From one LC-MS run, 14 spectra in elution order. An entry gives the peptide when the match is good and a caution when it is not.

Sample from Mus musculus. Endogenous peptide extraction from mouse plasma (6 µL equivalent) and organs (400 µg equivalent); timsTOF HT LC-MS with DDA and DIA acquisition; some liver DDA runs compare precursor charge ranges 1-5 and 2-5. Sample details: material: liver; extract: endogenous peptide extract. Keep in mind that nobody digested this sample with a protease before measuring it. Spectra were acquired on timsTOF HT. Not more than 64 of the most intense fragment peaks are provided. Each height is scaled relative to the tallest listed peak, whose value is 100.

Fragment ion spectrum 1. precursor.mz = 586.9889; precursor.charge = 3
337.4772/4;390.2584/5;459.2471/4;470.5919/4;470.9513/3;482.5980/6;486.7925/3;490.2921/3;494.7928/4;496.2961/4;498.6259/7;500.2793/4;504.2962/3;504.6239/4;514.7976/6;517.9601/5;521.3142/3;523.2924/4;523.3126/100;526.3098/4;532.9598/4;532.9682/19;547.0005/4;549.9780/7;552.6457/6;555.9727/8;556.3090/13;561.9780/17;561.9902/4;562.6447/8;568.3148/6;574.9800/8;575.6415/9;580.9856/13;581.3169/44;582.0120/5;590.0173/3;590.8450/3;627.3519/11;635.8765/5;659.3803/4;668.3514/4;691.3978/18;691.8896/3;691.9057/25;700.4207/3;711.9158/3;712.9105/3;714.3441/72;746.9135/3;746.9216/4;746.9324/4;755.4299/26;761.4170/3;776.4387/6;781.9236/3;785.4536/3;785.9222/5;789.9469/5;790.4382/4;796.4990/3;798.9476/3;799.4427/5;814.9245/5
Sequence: IAEERDKRLAAKQSSG
P(correct): 0.90
Competing matches: -
Calculated monoisotopic mass: 1757.9384 Da | Intensity explained: 61% | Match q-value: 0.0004
Assignments: 482.60 (y13+++) | 514.80 (y10-NH3++) | 523.31 (y10++) | 556.31 (b9++) | 580.99 (p-H2O+++) | 581.32 (p-NH3+++) | 627.35 (b11++) | 691.40 (b12++) | 691.91 (b12++ iso1) | 714.34 (b6+) | 746.91 (b13-NH3++) | 755.43 (b13++) | 761.42 (y8+) | 789.95 (b14-H2O++) | 790.44 (b14-NH3++) | 798.95 (b14++) | 799.44 (b14++ iso1) | 814.92 (y15-NH3++)

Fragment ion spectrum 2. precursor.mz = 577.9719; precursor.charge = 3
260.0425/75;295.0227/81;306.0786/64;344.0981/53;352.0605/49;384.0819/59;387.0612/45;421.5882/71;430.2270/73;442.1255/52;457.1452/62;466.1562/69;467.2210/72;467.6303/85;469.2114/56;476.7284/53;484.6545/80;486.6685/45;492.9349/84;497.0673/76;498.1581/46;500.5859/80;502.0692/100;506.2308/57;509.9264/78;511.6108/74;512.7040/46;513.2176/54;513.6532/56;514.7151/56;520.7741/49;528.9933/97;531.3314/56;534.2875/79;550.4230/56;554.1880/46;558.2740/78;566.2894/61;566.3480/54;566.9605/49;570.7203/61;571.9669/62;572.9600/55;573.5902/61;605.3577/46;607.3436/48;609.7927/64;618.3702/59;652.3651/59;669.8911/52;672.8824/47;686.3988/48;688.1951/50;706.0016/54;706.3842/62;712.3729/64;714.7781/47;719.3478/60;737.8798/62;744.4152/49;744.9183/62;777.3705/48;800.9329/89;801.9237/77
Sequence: MNDFKRVVGKKGESH
P(correct): 0.60
Competing matches: -
Assignments: 534.29 (y14+++) | 571.97 (p-H2O+++) | 652.37 (b11++) | 686.40 (y12++) | 800.93 (y14++)

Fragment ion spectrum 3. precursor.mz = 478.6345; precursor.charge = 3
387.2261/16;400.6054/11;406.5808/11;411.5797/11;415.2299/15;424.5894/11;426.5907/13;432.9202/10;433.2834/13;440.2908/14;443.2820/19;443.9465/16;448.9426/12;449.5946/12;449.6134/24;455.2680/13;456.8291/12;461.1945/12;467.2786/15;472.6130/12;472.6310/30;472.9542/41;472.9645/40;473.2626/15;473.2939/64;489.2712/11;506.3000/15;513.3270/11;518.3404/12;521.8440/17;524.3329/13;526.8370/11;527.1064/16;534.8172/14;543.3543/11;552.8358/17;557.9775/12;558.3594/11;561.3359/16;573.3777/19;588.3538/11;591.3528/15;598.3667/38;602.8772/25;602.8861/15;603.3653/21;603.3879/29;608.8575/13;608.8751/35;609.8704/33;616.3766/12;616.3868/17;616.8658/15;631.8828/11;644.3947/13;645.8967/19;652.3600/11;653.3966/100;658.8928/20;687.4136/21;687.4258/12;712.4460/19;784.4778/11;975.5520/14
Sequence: KTYLKLNNKKLA
P(correct): 0.99
Competing matches: -
Calculated monoisotopic mass: 1432.8766 Da | Intensity explained: 28% | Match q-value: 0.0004
Assignments: 472.63 (p-H2O+++) | 472.95 (p-NH3+++) | 472.96 (p-H2O+++ iso1) | 489.27 (b4-NH3+) | 506.30 (b4+) | 573.38 (y5+) | 602.88 (y10++) | 616.38 (b10++) | 644.39 (y11-H2O++) | 653.40 (y11++) | 687.41 (y6+) | 975.55 (b8+)

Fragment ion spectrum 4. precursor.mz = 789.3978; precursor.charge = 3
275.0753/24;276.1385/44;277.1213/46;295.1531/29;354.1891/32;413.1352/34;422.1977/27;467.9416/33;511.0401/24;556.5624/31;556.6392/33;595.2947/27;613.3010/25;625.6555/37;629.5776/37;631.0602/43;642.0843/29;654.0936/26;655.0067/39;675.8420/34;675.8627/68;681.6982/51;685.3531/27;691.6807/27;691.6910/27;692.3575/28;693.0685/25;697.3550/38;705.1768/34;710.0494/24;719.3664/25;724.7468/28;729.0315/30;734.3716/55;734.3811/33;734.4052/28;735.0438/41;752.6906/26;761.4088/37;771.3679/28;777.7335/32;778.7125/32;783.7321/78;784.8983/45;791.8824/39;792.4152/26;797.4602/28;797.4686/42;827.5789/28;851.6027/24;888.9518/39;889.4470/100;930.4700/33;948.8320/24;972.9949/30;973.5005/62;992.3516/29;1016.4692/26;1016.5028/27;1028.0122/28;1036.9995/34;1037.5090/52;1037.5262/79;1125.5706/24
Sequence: SVQHMKSQAKPGAPGGTGGPAQQF
P(correct): 0.90
Competing matches: -
Calculated monoisotopic mass: 2365.1597 Da | Intensity explained: 24% | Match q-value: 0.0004
Assignments: 277.12 (y2-NH3+) | 422.20 (y3+) | 675.84 (b13++) | 685.35 (y15++) | 783.73 (p-NH3+++) | 784.90 (y17++) | 888.95 (b19++) | 972.99 (b21++) | 973.50 (b21++ iso1) | 1016.47 (y11+) | 1028.01 (b22-H2O++) | 1037.00 (b22++) | 1037.51 (b22++ iso1) | 1125.57 (b10+)

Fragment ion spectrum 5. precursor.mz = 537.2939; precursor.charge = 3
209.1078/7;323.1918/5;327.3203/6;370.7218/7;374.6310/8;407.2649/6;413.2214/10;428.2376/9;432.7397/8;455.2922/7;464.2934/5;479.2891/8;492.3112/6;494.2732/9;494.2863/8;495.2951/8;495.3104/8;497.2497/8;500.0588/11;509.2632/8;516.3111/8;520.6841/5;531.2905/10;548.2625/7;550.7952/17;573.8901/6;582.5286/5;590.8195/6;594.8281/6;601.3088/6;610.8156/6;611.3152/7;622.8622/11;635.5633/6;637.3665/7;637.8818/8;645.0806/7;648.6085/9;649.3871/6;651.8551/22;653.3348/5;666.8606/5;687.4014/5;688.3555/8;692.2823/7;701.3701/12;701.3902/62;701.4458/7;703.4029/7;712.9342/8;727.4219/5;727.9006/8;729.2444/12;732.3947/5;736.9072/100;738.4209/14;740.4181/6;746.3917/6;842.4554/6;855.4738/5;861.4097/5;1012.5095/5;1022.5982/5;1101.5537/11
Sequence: HAVALTRDSERLLE
P(correct): 0.90
Competing matches: -
Calculated monoisotopic mass: 1608.8584 Da | Intensity explained: 40% | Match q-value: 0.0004
Assignments: 432.74 (b8++) | 509.26 (y8++) | 531.29 (p-H2O+++) | 550.80 (y9-H2O++) | 651.86 (y11++) | 666.86 (b12-NH3++) | 701.39 (y12++) | 727.90 (y13-H2O++) | 736.91 (y13++) | 1101.55 (y9-NH3+)

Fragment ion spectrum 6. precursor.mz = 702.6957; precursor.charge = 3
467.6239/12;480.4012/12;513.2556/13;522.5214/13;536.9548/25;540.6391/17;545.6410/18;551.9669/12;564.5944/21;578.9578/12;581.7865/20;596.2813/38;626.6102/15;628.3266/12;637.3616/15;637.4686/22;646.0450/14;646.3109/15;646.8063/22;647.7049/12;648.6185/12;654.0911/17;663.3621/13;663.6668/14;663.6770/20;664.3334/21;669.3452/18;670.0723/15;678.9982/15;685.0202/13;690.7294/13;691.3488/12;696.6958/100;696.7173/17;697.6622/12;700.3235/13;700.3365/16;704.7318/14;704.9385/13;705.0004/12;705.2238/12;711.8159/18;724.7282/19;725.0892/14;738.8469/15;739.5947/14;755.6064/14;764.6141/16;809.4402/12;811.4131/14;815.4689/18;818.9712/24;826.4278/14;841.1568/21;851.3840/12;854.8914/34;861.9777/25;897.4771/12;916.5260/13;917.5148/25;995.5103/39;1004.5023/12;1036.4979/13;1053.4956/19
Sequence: [Gln->pyro-Glu]-QDSASPIRNTHTGQVRGSLV
P(correct): 0.60
Competing matches: -
Assignments: 646.31 (b12++) | 696.70 (p-H2O+++) | 738.85 (b14++) | 809.44 (y15-NH3++) | 815.47 (y8+) | 916.53 (y9+) | 1053.50 (b10+)

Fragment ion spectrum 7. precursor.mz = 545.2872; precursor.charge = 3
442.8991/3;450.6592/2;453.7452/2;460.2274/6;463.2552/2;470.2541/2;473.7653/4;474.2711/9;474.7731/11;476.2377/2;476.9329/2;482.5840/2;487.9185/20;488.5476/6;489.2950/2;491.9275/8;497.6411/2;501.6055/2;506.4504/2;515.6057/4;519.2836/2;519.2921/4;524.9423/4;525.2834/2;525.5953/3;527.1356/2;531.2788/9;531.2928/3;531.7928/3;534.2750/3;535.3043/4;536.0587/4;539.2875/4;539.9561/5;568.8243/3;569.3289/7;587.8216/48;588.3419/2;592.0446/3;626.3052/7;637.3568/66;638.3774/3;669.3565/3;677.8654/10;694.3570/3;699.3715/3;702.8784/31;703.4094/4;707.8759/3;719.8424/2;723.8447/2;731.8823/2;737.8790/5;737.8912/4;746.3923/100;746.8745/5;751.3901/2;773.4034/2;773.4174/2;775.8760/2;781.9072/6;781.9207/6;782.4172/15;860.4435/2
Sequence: AASMVLDYTTRRIH
P(correct): 0.99
Competing matches: -
Calculated monoisotopic mass: 1632.8406 Da | Intensity explained: 56% | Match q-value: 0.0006
Assignments: 460.23 (b5+) | 473.77 (y7++) | 531.28 (y8++) | 539.29 (p-H2O+++) | 587.82 (y9++) | 637.36 (y10++) | 694.36 (y11-NH3++) | 702.88 (y11++) | 737.88 (y12-NH3++) | 746.39 (y12++) | 773.40 (y13-NH3++) | 781.91 (y13++)

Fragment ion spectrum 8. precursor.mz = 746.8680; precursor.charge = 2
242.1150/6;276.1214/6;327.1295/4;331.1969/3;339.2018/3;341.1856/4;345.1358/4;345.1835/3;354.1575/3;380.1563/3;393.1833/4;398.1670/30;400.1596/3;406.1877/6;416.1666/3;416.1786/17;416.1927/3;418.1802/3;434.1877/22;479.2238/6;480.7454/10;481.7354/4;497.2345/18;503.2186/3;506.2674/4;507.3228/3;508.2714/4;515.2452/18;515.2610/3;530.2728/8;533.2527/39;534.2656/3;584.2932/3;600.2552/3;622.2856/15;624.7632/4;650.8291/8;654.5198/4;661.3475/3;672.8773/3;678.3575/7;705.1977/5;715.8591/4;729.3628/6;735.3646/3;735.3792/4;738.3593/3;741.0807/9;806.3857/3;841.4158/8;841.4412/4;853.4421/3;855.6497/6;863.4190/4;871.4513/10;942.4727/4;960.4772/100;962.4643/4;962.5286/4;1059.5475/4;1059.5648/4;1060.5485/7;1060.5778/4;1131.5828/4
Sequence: SSTSAVPQITTHYT
P(correct): 0.90
Competing matches: -
Calculated monoisotopic mass: 1491.7205 Da | Intensity explained: 57% | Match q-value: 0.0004
Assignments: 276.12 (b3+) | 339.20 (int PQI) | 345.14 (b4-H2O+) | 416.18 (b5-H2O+) | 434.19 (b5+) | 480.75 (y8++) | 503.22 (y4-H2O+) | 515.25 (b6-H2O+) | 530.27 (y9++) | 533.25 (b6+) | 622.29 (y5+) | 650.83 (y12-H2O++) | 678.36 (int PQITTH) | 735.36 (y6+) | 738.36 (p-NH3++) | 853.44 (b9-H2O+) | 863.42 (y7+) | 871.45 (b9+) | 942.47 (y8-H2O+) | 960.48 (y8+) | 1059.55 (y9+)

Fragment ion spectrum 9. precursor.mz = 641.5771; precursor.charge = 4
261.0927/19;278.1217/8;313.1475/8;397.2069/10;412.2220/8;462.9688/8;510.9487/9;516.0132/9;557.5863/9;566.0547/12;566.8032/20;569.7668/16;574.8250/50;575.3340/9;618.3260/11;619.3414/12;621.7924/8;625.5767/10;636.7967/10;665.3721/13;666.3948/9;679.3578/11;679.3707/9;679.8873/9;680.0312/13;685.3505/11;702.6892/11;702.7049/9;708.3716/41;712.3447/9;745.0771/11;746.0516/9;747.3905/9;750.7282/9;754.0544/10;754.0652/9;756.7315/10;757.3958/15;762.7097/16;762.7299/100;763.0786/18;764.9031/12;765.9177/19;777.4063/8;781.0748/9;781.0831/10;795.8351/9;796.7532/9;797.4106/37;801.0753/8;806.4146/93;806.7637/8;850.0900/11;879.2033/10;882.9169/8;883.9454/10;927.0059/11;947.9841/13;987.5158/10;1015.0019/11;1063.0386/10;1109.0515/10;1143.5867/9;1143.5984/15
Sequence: SPQVIKETHKPLGDWRYSYMQ
P(correct): 0.90
Competing matches: -
Calculated monoisotopic mass: 2562.2689 Da | Intensity explained: 43% | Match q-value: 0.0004
Assignments: 261.09 (y2-NH3+) | 278.12 (y2+) | 313.15 (b3+) | 412.22 (b4+) | 510.95 (b14+++) | 574.83 (b10++) | 679.36 (b17+++) | 679.89 (b12++) | 708.37 (b18+++) | 757.40 (b14-NH3++) | 762.73 (b19+++) | 765.92 (b14++) | 806.41 (b20+++) | 882.92 (y14-NH3++) | 1143.59 (b19++)

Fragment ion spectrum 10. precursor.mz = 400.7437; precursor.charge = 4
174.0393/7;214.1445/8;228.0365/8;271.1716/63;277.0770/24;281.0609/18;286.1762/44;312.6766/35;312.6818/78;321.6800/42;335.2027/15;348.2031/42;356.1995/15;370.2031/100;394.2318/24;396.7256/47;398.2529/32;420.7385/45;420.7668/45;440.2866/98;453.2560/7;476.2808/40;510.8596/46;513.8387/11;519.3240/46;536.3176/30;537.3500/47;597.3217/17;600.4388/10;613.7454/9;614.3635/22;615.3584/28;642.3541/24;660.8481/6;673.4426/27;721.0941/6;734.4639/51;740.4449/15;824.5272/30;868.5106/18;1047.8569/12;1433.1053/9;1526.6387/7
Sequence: RGYKHPVLLLHPLG
P(correct): 0.90
Competing matches: -
Calculated monoisotopic mass: 1598.9409 Da | Intensity explained: 29% | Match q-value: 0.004
Assignments: 286.18 (y3+) | 312.68 (b5-H2O++) | 321.68 (b5++) | 348.20 (int LHP) | 370.20 (b6++) | 476.28 (b8++) | 536.32 (y5+) | 642.35 (b5+) | 673.44 (int PVLLLH)

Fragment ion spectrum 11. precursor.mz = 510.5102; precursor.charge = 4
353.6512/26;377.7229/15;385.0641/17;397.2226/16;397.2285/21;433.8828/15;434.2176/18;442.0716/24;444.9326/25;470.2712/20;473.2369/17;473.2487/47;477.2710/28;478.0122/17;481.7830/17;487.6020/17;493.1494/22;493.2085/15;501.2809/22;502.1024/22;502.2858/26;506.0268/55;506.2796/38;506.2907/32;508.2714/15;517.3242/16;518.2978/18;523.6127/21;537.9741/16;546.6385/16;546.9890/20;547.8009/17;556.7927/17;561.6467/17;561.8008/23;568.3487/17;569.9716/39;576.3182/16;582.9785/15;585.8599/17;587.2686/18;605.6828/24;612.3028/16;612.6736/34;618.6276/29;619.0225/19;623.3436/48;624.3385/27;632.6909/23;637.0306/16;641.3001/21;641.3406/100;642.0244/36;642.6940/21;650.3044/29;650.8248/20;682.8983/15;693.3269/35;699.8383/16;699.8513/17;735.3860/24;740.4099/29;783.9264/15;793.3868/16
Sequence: STRGAPAVYSEKVMHMFK
P(correct): 0.60
Competing matches: -
Assignments: 433.88 (y10+++) | 434.22 (y10+++ iso1) | 473.25 (b5+) | 641.34 (b7+) | 693.33 (y5+) | 699.85 (y11++) | 740.41 (b8+)

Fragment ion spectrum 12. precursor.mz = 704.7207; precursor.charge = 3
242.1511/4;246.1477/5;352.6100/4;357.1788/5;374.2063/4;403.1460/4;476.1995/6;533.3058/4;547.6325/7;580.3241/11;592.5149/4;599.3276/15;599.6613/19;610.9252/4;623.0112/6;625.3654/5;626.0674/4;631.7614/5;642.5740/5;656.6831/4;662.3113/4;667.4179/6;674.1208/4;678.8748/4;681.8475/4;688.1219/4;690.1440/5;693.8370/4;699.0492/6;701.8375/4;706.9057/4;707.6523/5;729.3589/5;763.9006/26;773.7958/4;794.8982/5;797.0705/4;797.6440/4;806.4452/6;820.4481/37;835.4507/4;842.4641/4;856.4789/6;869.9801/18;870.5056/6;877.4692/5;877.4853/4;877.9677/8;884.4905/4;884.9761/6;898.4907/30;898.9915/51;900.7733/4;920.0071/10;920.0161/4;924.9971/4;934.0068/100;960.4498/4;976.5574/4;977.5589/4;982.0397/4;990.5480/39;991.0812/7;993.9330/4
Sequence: [Acetyl]-ASSDTQGKRVAVIGGGLVGALN
P(correct): 0.90
Competing matches: -
Calculated monoisotopic mass: 2111.1335 Da | Intensity explained: 57% | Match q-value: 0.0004
Assignments: 242.15 (int GAL) | 246.15 (y2+) | 357.18 (y4-NH3+) | 374.21 (y4+) | 403.15 (b4+) | 699.05 (p-NH3+++) | 763.90 (b16++) | 820.45 (b17++) | 869.98 (b18++) | 870.51 (y10+) | 898.49 (b19++) | 898.99 (b19++ iso1) | 925.00 (b20-H2O++) | 934.01 (b20++) | 982.04 (b21-NH3++) | 990.55 (b21++)

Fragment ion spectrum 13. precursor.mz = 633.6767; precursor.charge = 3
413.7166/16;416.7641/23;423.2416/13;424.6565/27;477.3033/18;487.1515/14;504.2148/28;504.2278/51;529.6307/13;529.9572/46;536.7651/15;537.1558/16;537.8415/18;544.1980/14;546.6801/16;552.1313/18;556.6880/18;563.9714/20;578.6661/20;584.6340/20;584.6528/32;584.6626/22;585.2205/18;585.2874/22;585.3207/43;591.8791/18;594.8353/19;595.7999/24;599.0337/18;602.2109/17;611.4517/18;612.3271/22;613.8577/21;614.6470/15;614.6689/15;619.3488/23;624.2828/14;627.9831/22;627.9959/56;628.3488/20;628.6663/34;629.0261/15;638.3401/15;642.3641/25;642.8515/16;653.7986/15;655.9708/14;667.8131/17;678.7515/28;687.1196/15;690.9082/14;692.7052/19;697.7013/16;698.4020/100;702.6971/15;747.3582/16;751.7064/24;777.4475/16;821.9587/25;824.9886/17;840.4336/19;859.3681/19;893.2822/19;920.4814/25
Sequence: RTMDIPRSVLNFRFF
P(correct): 0.60
Competing matches: -
Assignments: 413.72 (y6-NH3++) | 504.23 (b4+) | 585.32 (b10++) | 628.00 (p-NH3+++) | 698.40 (y11++)

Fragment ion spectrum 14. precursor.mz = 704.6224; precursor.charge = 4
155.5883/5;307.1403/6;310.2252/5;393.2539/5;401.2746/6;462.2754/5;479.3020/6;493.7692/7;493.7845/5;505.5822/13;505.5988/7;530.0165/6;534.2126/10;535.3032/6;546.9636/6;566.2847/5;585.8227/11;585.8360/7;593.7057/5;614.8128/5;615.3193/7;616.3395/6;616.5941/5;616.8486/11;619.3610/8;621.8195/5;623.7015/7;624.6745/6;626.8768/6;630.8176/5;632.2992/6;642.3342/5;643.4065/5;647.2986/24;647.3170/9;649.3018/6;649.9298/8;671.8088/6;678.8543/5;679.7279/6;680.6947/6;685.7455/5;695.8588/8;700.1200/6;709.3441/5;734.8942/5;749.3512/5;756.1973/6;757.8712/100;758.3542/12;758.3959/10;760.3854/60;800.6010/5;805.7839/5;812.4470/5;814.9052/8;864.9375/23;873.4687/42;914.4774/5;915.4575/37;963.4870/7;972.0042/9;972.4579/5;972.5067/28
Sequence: PSAYDLLILTTIPGLNYRHYQVMH
P(correct): 0.90
Competing matches: -
Calculated monoisotopic mass: 2814.4527 Da | Intensity explained: 50% | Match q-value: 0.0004
Assignments: 505.58 (y12+++) | 534.21 (b5+) | 647.30 (b6+) | 700.12 (p-H2O++++) | 709.34 (y11++) | 749.35 (y12-NH3++) | 757.87 (y12++) | 760.39 (b7+) | 864.94 (y14++) | 873.47 (b8+) | 915.46 (y15++) | 963.49 (y16-NH3++) | 972.00 (y16++)